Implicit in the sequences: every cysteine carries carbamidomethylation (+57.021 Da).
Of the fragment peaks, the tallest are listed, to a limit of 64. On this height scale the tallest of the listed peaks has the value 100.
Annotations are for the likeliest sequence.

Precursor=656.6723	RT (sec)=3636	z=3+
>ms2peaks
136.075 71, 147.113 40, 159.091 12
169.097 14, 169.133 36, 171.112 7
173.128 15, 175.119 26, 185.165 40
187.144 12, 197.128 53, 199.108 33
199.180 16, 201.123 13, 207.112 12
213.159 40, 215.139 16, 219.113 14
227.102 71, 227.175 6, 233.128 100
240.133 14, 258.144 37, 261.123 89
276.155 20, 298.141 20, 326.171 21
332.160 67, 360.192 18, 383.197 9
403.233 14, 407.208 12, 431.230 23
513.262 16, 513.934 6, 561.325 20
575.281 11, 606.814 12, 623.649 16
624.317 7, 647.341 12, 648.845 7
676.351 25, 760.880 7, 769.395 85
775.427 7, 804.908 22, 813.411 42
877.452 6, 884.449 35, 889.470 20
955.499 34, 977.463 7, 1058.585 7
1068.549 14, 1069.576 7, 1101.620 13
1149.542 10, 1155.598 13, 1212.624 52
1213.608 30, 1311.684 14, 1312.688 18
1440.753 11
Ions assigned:
136.075  Imm-Y
147.113  y1
169.097  internal AP
169.133  a2
173.128  internal SL-CO
187.144  internal TI-CO
197.128  b2
199.108  internal PE-CO
201.123  internal SL
215.139  internal TI
227.102  internal PE
233.128  internal PY-CO
258.144  y2-H2O
261.123  internal PY
276.155  y2
298.141  internal APE
326.171  internal PEV
332.160  internal PYA
360.192  b3
403.233  a4
407.208  y7++
431.230  b4
561.325  y5
606.814  y12++
623.649  y18+++
647.341  y13-H2O++
676.351  y6
760.880  y15-NH3++
769.395  y15++
804.908  y16++
813.411  b8
877.452  y17-H2O++
884.449  y8
955.499  y9
1068.549  y10
1155.598  b12
1212.624  y12
1311.684  y13
1312.688  y13 isotope
1440.753  y14
Proposed sequence: VPYAPEVGSLAAHDATIEK - 99%
Mods: none; Molecular formula: C88H138N22O29; Calculated mass: 1967.0000 Da; Error: -2.5 ppm; Matched intensity: 78%; Bond coverage: 16 of 18; Residues the ladder does not order: A15-I17

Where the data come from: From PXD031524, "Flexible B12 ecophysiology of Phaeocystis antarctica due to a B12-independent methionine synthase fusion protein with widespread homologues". Species: Phaeocystis antarctica. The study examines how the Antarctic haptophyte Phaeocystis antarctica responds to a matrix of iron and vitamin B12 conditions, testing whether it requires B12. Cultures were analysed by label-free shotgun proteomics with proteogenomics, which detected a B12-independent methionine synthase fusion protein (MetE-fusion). Cleavage enzyme: trypsin. Acquisition instrument: Q Exactive.